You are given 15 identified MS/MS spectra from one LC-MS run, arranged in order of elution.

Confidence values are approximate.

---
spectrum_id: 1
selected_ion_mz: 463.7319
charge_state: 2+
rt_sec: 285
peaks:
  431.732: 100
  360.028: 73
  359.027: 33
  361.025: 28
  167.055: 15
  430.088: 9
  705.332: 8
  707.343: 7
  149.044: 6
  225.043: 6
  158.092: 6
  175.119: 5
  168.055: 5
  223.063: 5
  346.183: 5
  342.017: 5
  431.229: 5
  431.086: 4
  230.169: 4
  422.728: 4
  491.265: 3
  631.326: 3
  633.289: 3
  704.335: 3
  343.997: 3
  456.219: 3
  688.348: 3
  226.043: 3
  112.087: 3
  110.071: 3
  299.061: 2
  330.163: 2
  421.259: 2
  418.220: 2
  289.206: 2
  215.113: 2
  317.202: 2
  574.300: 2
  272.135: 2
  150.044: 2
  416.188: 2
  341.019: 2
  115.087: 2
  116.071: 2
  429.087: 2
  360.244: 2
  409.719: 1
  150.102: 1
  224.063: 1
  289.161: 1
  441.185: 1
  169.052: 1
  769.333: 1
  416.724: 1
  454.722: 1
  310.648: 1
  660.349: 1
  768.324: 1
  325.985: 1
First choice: [TMT6plex]-SSSM[Oxidation]GGR
Confidence in the match: probable, 90%
Mass error: +0.2 ppm | Observed mass: 925.449 Da
Identified fragments: 112.087 = immonium R-NH3; 158.092 = y1-NH3+; 175.119 = y1+; 215.113 = y2-NH3+; 230.169 = intact tag; 272.135 = y3-NH3+; 289.161 = y3+; 289.206 = a1+; 317.202 = b1+; 431.732 = precursor-CH4SO++; 454.722 = precursor-H2O++; 491.265 = b3+; 574.300 = b4-CH4SO+; 631.326 = b5-CH4SO+; 688.348 = b6-CH4SO+

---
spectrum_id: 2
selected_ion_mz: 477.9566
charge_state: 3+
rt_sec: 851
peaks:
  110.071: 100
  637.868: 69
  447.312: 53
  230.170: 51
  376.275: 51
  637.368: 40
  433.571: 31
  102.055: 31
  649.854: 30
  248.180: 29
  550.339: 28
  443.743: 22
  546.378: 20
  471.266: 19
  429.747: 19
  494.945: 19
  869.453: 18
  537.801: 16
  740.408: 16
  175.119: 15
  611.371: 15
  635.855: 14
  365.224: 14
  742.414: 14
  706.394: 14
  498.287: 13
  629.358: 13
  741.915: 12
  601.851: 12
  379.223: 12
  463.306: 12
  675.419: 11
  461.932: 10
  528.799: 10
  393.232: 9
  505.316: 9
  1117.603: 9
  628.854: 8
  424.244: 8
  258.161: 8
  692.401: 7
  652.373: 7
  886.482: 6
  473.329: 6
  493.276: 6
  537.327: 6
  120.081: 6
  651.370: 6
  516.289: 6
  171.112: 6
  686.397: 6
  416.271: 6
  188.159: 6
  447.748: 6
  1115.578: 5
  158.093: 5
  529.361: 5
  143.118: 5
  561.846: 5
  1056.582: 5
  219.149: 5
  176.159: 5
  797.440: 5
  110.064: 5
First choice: [TMT6plex]-ERLEEVAK[TMT6plex]
Confidence in the match: secure, 99%
Mass error: -1.3 ppm | Observed mass: 1430.848 Da
Identified fragments: 102.055 = immonium E; 230.170 = intact tag; 258.161 = b2++; 376.275 = y1+; 379.223 = b4++; 443.743 = b5++; 447.312 = y2+; 493.276 = b6++; 498.287 = b2-NH3+; 528.799 = b7++; 529.361 = y3-NH3+; 537.327 = y7++; 546.378 = y3+; 611.371 = b3-NH3+; 675.419 = y4+; 740.408 = b4-NH3+; 869.453 = b5-NH3+; 886.482 = b5+; 1056.582 = b7+

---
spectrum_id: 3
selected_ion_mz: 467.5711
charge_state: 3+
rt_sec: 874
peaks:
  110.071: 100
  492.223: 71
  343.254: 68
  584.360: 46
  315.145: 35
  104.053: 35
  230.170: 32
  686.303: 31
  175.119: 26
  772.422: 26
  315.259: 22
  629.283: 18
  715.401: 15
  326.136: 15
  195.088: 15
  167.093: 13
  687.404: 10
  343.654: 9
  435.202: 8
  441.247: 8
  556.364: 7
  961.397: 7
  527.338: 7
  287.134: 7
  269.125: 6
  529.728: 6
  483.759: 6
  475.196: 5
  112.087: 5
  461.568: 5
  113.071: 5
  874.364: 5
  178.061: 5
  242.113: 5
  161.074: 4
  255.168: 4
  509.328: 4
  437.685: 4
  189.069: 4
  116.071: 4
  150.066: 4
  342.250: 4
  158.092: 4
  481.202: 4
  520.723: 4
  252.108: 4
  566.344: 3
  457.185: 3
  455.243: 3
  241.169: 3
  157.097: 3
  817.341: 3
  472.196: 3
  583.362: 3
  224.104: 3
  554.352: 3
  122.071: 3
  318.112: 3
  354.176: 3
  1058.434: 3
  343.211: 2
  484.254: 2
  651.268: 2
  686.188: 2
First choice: [TMT6plex]-IPSGMGHGMER
Confidence in the match: secure, 99%
Mass error: +0.8 ppm | Observed mass: 1399.691 Da
Identified fragments: 104.053 = immonium M; 110.071 = immonium H; 112.087 = immonium R-NH3; 158.092 = y1-NH3+; 161.074 = int GM-CO; 167.093 = int GH-CO; 175.119 = y1+; 189.069 = int GM; 195.088 = int GH; 224.104 = int PSG-H2O; 230.170 = intact tag; 242.113 = int PSG; 252.108 = int GHG; 287.134 = y2-NH3+; 315.145 = y5++; 315.259 = a1+; 318.112 = int GME; 343.254 = b1+; 343.654 = y6++; 435.202 = y3+; 437.685 = y8++; 455.243 = b7++; 461.568 = precursor-H2O+++; 472.196 = y9-H2O++; 475.196 = y4-NH3+; 481.202 = y9++; 483.759 = b8++; 492.223 = y4+; 509.328 = b3-H2O+; 520.723 = y10-H2O++; 527.338 = b3+; 529.728 = y10++; 556.364 = a4+; 566.344 = b4-H2O+; 584.360 = b4+; 629.283 = y5+; 686.303 = y6+; 687.404 = a5+; 715.401 = b5+; 772.422 = b6+; 817.341 = y7+; 874.364 = y8+; 961.397 = y9+

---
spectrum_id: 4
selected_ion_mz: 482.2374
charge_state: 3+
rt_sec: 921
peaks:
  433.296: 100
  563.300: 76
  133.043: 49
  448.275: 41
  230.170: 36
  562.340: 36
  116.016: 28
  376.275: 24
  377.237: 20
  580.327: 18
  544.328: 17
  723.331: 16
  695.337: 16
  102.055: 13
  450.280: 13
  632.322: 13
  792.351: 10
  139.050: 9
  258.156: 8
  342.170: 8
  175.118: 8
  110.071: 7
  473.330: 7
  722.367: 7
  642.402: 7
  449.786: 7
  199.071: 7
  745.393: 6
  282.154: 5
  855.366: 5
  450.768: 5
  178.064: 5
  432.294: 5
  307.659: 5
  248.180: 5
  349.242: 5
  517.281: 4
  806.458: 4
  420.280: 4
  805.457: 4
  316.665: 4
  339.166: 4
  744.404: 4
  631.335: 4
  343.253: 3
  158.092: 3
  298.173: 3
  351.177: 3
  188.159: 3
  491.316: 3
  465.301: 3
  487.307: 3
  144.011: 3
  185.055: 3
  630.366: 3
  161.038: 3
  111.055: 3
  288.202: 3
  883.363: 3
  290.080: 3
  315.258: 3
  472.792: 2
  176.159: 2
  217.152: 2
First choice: [TMT6plex]-FADC[Carbamidomethyl]C[Carbamidomethyl]EGK[TMT6plex]
Confidence in the match: secure, 99%
Mass error: +0.8 ppm | Observed mass: 1443.690 Da
Identified fragments: 102.055 = immonium E; 133.043 = immonium C(cam); 217.152 = y2++; 230.170 = intact tag; 290.080 = int C[Carbamidomethyl]E; 349.242 = a1+; 376.275 = y1+; 377.237 = b1+; 420.280 = a2+; 433.296 = y2+; 448.275 = b2+; 544.328 = y3-H2O+; 562.340 = y3+; 563.300 = b3+; 695.337 = a4+; 722.367 = y4+; 723.331 = b4+; 855.366 = a5+; 883.363 = b5+

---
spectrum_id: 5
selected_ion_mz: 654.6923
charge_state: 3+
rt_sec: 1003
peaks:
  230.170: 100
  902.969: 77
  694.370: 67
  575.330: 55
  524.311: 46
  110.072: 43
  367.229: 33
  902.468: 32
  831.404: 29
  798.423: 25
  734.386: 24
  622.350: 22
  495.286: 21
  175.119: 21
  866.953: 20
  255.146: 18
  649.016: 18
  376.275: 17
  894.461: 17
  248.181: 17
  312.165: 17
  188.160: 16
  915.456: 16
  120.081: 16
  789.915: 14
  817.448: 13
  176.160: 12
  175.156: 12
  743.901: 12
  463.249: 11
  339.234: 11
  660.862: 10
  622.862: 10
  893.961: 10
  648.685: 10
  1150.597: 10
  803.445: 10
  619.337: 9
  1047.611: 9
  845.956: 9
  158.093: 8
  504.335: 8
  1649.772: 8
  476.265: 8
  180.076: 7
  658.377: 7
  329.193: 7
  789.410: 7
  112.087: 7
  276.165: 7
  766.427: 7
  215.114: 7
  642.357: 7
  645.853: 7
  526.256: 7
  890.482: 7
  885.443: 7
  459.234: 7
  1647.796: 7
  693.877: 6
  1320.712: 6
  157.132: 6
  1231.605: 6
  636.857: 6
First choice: [TMT6plex]-HQFGTDK[TMT6plex]DVFGPR
Confidence in the match: secure, 99%
Mass error: +1.3 ppm | Observed mass: 1961.055 Da
Identified fragments: 110.072 = immonium H; 112.087 = immonium R-NH3; 120.081 = immonium F; 158.093 = y1-NH3+; 175.119 = y1+; 230.170 = intact tag; 255.146 = y2-NH3+; 312.165 = y3-NH3+; 329.193 = y3+; 339.234 = a1+; 367.229 = b1+; 459.234 = y4-NH3+; 476.265 = y4+; 495.286 = b2+; 524.311 = y7++; 575.330 = y5+; 636.857 = b7++; 642.357 = b3+; 648.685 = precursor-H2O+++; 649.016 = precursor-NH3+++; 660.862 = y10++; 694.370 = b8++; 734.386 = y11++; 743.901 = b9++; 789.410 = y12-H2O++; 789.915 = y12-NH3++; 798.423 = y12++; 817.448 = b10++; 845.956 = b11++; 894.461 = b12++; 915.456 = b6+; 1047.611 = y7+; 1320.712 = y10+

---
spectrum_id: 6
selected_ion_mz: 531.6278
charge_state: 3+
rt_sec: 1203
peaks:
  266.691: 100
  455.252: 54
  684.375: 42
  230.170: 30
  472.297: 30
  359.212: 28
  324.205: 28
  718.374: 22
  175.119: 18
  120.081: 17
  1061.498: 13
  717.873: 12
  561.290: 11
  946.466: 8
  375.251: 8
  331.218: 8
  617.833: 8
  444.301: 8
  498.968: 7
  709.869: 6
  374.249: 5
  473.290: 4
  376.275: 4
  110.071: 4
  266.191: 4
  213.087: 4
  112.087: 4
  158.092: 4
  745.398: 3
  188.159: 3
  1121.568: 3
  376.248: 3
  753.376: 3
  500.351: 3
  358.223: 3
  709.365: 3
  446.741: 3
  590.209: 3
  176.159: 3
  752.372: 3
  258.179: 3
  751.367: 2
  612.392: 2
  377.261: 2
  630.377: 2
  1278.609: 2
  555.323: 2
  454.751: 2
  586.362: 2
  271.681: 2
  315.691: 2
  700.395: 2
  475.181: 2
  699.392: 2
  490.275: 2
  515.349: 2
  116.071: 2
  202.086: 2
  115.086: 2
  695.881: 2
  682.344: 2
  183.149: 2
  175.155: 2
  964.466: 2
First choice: [TMT6plex]-ELPDFDDK[TMT6plex]R
Confidence in the match: secure, 99%
Mass error: +0.3 ppm | Observed mass: 1591.862 Da
Identified fragments: 112.087 = immonium R-NH3; 120.081 = immonium F; 158.092 = y1-NH3+; 175.119 = y1+; 213.087 = int PD; 230.170 = intact tag; 258.179 = y2-NH3++; 266.691 = y2++; 315.691 = y3-NH3++; 324.205 = y3++; 331.218 = a1+; 359.212 = b1+; 444.301 = a2+; 446.741 = y5-NH3++; 455.252 = y5++; 472.297 = b2+; 473.290 = int DK[TMT6plex]; 475.181 = int PDFD; 515.349 = y2-NH3+; 561.290 = y7++; 590.209 = int PDFDD; 617.833 = y8++; 630.377 = y3-NH3+; 684.375 = b4+; 745.398 = y4-NH3+; 946.466 = b6+; 1061.498 = b7+; 1121.568 = y7+

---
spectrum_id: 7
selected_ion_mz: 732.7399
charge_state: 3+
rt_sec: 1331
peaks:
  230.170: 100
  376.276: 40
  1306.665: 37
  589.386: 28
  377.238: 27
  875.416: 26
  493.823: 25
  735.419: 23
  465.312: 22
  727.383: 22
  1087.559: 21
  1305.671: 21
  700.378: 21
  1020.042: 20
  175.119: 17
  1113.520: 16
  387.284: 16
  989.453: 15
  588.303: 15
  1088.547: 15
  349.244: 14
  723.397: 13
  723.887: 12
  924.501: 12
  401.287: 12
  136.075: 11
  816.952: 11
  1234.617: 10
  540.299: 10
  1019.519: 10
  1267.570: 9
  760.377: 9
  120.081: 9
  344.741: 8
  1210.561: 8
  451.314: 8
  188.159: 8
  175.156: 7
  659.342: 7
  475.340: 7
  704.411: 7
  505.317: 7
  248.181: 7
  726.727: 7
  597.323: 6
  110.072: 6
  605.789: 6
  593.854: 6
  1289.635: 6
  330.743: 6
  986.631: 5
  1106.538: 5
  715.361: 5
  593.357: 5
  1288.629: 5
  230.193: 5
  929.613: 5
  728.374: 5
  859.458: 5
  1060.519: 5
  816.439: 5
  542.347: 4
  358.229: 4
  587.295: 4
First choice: [TMT6plex]-K[TMT6plex]TIQGPPSSDYIFER
Confidence in the match: secure, 99%
Mass error: -0.6 ppm | Observed mass: 2195.198 Da
Identified fragments: 120.081 = immonium F; 136.075 = immonium Y; 175.119 = y1+; 230.170 = intact tag; 344.741 = b2++; 401.287 = b3++; 465.312 = b4++; 493.823 = b5++; 542.347 = b6++; 605.789 = y10++; 726.727 = precursor-H2O+++; 727.383 = y5+; 735.419 = b10++; 816.952 = b11++; 929.613 = b4+; 986.631 = b5+; 1113.520 = y9+; 1210.561 = y10+
Apparently also in the isolation window: [TMT6plex]-FYGYDNVK[TMT6plex] (2+), giving 376.276 = y1+; 475.340 = y2+; 540.299 = b2+; 589.386 = y3+; 597.323 = b3+; 704.411 = y4+; 875.416 = b5+; 924.501 = y6+; 989.453 = b6+; 1087.559 = y7+

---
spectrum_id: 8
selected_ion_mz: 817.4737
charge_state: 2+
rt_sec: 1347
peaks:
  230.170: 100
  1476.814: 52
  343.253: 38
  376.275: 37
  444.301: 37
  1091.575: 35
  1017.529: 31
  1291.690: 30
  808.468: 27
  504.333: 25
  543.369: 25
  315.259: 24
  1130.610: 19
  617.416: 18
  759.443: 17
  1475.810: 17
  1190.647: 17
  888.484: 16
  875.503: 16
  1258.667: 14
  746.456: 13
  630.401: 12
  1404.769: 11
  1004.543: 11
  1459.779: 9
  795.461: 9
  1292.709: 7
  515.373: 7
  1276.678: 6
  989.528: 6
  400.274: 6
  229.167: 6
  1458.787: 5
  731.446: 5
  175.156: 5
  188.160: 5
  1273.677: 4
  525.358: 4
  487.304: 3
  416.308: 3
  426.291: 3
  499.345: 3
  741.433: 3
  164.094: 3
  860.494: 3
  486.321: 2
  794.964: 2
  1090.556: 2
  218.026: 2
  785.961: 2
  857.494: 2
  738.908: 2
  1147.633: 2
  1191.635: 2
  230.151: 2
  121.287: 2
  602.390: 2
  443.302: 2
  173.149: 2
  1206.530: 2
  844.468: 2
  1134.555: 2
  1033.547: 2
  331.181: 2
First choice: [TMT6plex]-LTVSEEELQK[TMT6plex]
Confidence in the match: secure, 99%
Mass error: -0.7 ppm | Observed mass: 1632.933 Da
Identified fragments: 230.170 = intact tag; 315.259 = a1+; 343.253 = b1+; 376.275 = y1+; 416.308 = a2+; 426.291 = b2-H2O+; 444.301 = b2+; 486.321 = y2-H2O+; 487.304 = y2-NH3+; 504.333 = y2+; 515.373 = a3+; 525.358 = b3-H2O+; 543.369 = b3+; 617.416 = y3+; 630.401 = b4+; 731.446 = a5+; 741.433 = b5-H2O+; 746.456 = y4+; 759.443 = b5+; 808.468 = precursor-H2O++; 857.494 = y5-H2O+; 860.494 = a6+; 875.503 = y5+; 888.484 = b6+; 989.528 = a7+; 1004.543 = y6+; 1017.529 = b7+; 1091.575 = y7+; 1130.610 = b8+; 1190.647 = y8+; 1258.667 = b9+; 1273.677 = y9-H2O+; 1291.690 = y9+

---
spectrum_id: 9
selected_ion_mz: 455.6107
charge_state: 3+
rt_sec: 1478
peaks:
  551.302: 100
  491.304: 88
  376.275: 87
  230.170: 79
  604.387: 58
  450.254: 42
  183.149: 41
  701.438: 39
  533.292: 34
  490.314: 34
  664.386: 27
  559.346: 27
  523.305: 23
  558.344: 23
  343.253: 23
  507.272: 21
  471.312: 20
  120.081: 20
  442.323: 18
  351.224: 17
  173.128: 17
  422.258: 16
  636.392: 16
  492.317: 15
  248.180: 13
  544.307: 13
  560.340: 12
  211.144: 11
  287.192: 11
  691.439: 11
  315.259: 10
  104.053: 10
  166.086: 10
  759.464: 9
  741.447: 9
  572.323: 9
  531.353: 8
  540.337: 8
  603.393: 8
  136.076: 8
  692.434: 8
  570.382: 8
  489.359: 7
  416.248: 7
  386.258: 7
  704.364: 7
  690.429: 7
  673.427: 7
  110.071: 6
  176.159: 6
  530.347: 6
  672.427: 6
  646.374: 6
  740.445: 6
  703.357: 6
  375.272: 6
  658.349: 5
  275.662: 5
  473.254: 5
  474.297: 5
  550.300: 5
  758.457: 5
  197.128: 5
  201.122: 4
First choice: [TMT6plex]-GYTIPLDK[TMT6plex]
Confidence in the match: secure, 99%
Mass error: -1.0 ppm | Observed mass: 1363.810 Da
Identified fragments: 136.076 = immonium Y; 183.149 = int IP-CO; 211.144 = int IP; 230.170 = intact tag; 287.192 = b1+; 351.224 = y4++; 376.275 = y1+; 422.258 = a2+; 450.254 = b2+; 491.304 = y2+; 523.305 = a3+; 533.292 = b3-H2O+; 551.302 = b3+; 604.387 = y3+; 636.392 = a4+; 646.374 = b4-H2O+; 664.386 = b4+; 701.438 = y4+

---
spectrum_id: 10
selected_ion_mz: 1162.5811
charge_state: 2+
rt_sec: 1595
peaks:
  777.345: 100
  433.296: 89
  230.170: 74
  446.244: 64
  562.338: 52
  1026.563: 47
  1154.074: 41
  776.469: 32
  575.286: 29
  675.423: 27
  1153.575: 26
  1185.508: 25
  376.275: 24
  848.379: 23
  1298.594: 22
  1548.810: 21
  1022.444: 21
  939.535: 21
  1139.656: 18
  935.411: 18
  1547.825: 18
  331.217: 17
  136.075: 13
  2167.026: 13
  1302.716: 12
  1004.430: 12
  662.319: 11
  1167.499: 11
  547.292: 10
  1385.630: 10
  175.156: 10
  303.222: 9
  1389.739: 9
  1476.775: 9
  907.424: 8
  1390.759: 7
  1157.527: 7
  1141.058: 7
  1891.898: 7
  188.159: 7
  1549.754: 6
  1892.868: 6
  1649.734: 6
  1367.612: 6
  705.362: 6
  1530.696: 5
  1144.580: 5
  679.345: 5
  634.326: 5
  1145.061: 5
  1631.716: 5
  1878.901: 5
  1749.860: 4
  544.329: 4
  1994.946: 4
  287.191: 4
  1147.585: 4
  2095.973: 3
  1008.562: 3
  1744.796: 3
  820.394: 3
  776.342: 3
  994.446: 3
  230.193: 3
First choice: [TMT6plex]-TDESDASSYISYTIEGK[TMT6plex]
Confidence in the match: secure, 99%
Mass error: +0.2 ppm | Observed mass: 2323.148 Da
Identified fragments: 136.075 = immonium Y; 230.170 = intact tag; 303.222 = a1+; 331.217 = b1+; 376.275 = y1+; 433.296 = y2+; 446.244 = b2+; 544.329 = y3-H2O+; 547.292 = a3+; 562.338 = y3+; 575.286 = b3+; 634.326 = a4+; 662.319 = b4+; 675.423 = y4+; 776.469 = y5+; 777.345 = b5+; 848.379 = b6+; 907.424 = a7+; 935.411 = b7+; 939.535 = y6+; 994.446 = a8+; 1004.430 = b8-H2O+; 1008.562 = y7-H2O+; 1022.444 = b8+; 1026.563 = y7+; 1139.656 = y8+; 1153.575 = precursor-H2O++; 1154.074 = precursor-NH3++; 1167.499 = b9-H2O+; 1185.508 = b9+; 1298.594 = b10+; 1302.716 = y9+; 1367.612 = b11-H2O+; 1385.630 = b11+; 1389.739 = y10+; 1476.775 = y11+; 1547.825 = y12+; 1631.716 = b13-H2O+; 1649.734 = b13+; 1744.796 = b14-H2O+; 1749.860 = y14+; 1878.901 = y15+

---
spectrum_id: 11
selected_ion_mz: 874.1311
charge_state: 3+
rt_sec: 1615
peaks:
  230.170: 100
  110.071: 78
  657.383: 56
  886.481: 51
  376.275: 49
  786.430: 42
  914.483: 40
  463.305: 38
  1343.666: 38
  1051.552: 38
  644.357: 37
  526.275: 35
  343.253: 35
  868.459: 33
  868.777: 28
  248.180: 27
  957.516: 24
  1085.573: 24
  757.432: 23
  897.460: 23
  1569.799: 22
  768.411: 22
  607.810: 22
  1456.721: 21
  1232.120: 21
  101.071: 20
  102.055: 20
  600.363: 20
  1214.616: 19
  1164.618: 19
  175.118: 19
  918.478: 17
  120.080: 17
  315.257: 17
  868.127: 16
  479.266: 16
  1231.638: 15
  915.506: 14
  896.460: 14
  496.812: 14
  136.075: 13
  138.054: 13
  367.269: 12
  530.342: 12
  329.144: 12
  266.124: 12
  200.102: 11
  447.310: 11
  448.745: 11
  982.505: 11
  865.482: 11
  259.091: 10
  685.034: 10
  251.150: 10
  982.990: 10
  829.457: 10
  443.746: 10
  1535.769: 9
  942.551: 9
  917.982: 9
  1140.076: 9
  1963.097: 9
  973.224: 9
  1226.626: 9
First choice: [TMT6plex]-LWDLEAQEEILHQEGHSK[TMT6plex]
Confidence in the match: secure, 99%
Mass error: +0.6 ppm | Observed mass: 2619.371 Da
Identified fragments: 101.071 = immonium Q; 102.055 = immonium E; 110.071 = immonium H; 200.102 = int AQ; 230.170 = intact tag; 251.150 = int LH; 259.091 = int EE; 266.124 = int HQ; 315.257 = a1+; 329.144 = int EAQ; 343.253 = b1+; 376.275 = y1+; 448.745 = y6-H2O++; 463.305 = y2+; 526.275 = y7++; 600.363 = y3+; 644.357 = b3+; 657.383 = y4+; 757.432 = b4+; 768.411 = y11++; 786.430 = y5+; 868.127 = precursor-H2O+++; 868.459 = precursor-NH3+++; 886.481 = b5+; 896.460 = y6-H2O+; 897.460 = y6-NH3+; 914.483 = y6+; 917.982 = b13++; 918.478 = b13++ iso1; 957.516 = b6+; 982.505 = b14++; 1051.552 = y7+; 1085.573 = b7+; 1164.618 = y8+; 1214.616 = b8+; 1343.666 = b9+; 1456.721 = b10+; 1535.769 = y11+; 1569.799 = b11+

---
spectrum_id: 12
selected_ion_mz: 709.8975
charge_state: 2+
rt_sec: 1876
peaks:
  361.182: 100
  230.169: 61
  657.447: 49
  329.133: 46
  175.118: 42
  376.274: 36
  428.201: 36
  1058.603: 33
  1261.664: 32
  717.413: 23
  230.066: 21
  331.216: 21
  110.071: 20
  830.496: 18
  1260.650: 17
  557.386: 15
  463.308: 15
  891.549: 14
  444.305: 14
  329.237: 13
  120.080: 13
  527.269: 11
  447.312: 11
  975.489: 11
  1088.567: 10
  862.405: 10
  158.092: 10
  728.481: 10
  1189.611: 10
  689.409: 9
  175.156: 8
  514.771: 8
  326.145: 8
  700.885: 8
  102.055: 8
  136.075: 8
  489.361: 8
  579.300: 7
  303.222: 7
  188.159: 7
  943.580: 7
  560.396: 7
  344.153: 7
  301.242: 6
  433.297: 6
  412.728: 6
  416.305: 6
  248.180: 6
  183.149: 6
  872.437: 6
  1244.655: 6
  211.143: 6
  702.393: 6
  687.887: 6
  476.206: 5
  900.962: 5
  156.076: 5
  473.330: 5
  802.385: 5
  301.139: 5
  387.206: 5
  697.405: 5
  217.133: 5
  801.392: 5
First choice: [TMT6plex]-TLLC[Carbamidomethyl]LLDGER
Confidence in the match: secure, 99%
Mass error: +0.2 ppm | Observed mass: 1417.780 Da
Identified fragments: 102.055 = immonium E; 158.092 = y1-NH3+; 175.118 = y1+; 230.169 = intact tag; 303.222 = a1+; 331.216 = b1+; 344.153 = y3-NH3+; 361.182 = y3+; 387.206 = int LLC[Carbamidomethyl]; 416.305 = a2+; 476.206 = y4+; 557.386 = b3+; 700.885 = precursor-H2O++; 717.413 = b4+; 830.496 = b5+; 862.405 = y7+; 943.580 = b6+; 975.489 = y8+; 1058.603 = b7+; 1088.567 = y9+

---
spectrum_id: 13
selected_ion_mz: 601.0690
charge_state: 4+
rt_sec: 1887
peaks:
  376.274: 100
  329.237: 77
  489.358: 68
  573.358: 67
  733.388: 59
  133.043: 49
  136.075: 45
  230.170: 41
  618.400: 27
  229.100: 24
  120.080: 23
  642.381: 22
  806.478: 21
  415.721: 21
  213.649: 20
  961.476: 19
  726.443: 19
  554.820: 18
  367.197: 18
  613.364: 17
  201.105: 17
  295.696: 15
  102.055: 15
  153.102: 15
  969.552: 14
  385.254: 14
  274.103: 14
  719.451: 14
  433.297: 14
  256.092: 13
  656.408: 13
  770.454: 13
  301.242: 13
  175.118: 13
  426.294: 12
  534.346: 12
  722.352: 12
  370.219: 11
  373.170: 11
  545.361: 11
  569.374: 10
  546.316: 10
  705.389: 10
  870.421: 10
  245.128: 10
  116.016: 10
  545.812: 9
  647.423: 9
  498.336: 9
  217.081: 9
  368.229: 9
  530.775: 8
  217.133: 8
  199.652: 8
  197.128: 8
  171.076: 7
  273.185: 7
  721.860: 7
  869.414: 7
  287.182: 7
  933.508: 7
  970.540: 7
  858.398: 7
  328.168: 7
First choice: [TMT6plex]-VPFC[Carbamidomethyl]PMVGSEVYSTEIK[TMT6plex]
Confidence in the match: secure, 99%
Mass error: -0.2 ppm | Observed mass: 2400.247 Da
Identified fragments: 102.055 = immonium E; 120.080 = immonium F; 133.043 = immonium C(cam); 136.075 = immonium Y; 201.105 = int PM-CO; 217.081 = int SE; 217.133 = int PF-CO; 229.100 = int PM; 230.170 = intact tag; 245.128 = int PF; 256.092 = int GSE-H2O; 274.103 = int GSE; 301.242 = a1+; 328.168 = int PMV; 329.237 = b1+; 373.170 = int VGSE; 376.274 = y1+; 426.294 = b2+; 489.358 = y2+; 545.361 = a3+; 573.358 = b3+; 618.400 = y3+; 705.389 = a4+; 719.451 = y4+; 733.388 = b4+; 806.478 = y5+; 961.476 = b6+; 969.552 = y6+

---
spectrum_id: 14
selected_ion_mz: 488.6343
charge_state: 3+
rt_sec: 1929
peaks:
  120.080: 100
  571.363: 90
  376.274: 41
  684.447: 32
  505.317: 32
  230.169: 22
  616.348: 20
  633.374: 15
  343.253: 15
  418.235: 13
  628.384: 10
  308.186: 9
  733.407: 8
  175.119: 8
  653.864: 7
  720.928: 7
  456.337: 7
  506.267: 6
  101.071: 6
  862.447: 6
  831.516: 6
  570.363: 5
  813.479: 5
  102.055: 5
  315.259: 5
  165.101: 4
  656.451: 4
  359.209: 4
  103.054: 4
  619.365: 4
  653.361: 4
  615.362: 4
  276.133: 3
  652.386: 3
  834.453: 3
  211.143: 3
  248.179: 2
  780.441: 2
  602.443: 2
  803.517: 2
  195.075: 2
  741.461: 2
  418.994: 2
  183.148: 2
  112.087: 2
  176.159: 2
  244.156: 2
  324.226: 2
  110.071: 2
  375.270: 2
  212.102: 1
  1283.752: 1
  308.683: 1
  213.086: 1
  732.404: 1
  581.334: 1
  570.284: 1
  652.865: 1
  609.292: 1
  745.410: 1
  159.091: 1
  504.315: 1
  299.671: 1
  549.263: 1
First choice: [TMT6plex]-LIDIFQEK[TMT6plex]
Confidence in the match: secure, 99%
Mass error: +0.7 ppm | Observed mass: 1462.881 Da
Identified fragments: 101.071 = immonium Q; 102.055 = immonium E; 120.080 = immonium F; 230.169 = intact tag; 244.156 = y2-H2O++; 276.133 = int FQ; 308.186 = y3-H2O++; 315.259 = a1+; 343.253 = b1+; 376.274 = y1+; 456.337 = b2+; 505.317 = y2+; 571.363 = b3+; 615.362 = y3-H2O+; 616.348 = y3-NH3+; 633.374 = y3+; 656.451 = a4+; 684.447 = b4+; 780.441 = y4+; 803.517 = a5+; 831.516 = b5+

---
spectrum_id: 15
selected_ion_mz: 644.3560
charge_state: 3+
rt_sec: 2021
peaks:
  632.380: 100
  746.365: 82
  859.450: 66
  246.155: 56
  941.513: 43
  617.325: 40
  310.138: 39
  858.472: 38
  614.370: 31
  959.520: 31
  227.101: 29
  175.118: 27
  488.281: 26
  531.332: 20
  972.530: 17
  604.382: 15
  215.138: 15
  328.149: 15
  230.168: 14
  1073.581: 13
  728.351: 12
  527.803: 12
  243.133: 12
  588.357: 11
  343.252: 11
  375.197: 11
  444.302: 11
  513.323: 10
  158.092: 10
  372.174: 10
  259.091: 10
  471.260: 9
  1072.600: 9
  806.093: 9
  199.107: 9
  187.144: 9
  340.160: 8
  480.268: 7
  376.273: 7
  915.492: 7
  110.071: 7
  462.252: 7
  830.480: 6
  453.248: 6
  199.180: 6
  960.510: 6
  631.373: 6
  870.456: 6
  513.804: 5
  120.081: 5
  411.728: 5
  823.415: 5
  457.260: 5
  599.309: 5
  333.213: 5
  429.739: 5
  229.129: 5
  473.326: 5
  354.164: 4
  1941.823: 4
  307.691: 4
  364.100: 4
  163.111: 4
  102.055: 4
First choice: [TMT6plex]-LTSTPETLLEEIEAR
Confidence in the match: secure, 99%
Mass error: -0.0 ppm | Observed mass: 1930.046 Da
Identified fragments: 102.055 = immonium E; 158.092 = y1-NH3+; 175.118 = y1+; 187.144 = int TL-CO; 199.107 = int TP; 215.138 = int TL; 227.101 = int PE; 229.129 = y2-NH3+; 230.168 = intact tag; 243.133 = int LE; 246.155 = y2+; 259.091 = int EE; 310.138 = int TPE-H2O; 328.149 = int TPE; 343.252 = b1+; 354.164 = int LEE-H2O; 372.174 = int LEE; 375.197 = y3+; 444.302 = b2+; 457.260 = int ETLL; 471.260 = y4-NH3+; 488.281 = y4+; 513.323 = b3-H2O+; 531.332 = b3+; 599.309 = y5-H2O+; 604.382 = a4+; 614.370 = b4-H2O+; 617.325 = y5+; 632.380 = b4+; 728.351 = y6-H2O+; 746.365 = y6+; 830.480 = a6+; 858.472 = b6+; 859.450 = y7+; 941.513 = b7-H2O+; 959.520 = b7+; 972.530 = y8+; 1072.600 = b8+; 1073.581 = y9+

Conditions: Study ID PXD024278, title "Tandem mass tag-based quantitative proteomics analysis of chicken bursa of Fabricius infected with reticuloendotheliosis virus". The sample is from Gallus gallus. Sample conditions: strain: specific-pathogen-free chicken; material: bursa of Fabricius; fraction: 5. The digesting enzyme was trypsin. Run on Q Exactive Plus, fragmented with HCD.